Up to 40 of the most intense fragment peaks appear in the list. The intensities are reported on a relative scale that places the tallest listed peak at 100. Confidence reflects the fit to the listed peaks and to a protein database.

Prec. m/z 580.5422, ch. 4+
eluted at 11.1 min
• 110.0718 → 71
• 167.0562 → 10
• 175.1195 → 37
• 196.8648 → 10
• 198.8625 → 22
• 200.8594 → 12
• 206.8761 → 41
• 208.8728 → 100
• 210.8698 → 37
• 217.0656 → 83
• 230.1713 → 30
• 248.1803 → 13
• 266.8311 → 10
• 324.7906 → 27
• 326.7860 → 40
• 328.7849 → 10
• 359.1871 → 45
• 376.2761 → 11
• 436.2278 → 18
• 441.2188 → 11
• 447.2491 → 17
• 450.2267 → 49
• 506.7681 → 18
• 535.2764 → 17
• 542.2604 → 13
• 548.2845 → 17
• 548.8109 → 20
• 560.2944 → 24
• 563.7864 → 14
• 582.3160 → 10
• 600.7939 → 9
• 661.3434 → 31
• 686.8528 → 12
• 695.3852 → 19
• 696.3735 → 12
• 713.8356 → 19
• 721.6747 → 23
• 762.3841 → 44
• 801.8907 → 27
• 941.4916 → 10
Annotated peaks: 110.0718 -> Imm-H, 175.1195 -> y_1, 230.1713 -> cleaved tag, 560.2944 -> b_9^2, 695.3852 -> y_7, 713.8356 -> y_14^2, 447.2491 -> b_7^2, 542.2604 -> b_14^3, 686.8528 -> b_12-H2O^2
Rank 1: (+229.16)-GHAGGQRPEPSSPDGPAPPTR, carrying a sodium ion in place of a proton (+21.982 Da) at an undetermined site
Estimated probability: 0.35
Other candidates: none of these - 0.65
Observed mass: 2318.140 Da

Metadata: Sample from Rattus norvegicus. The sample: material: adenohypophysis; multiplexed conditions: negative control and GnRH (gonadorelin) treated. Proteolysis: trypsin. Instrument: Q Exactive HF (fragmentation by HCD).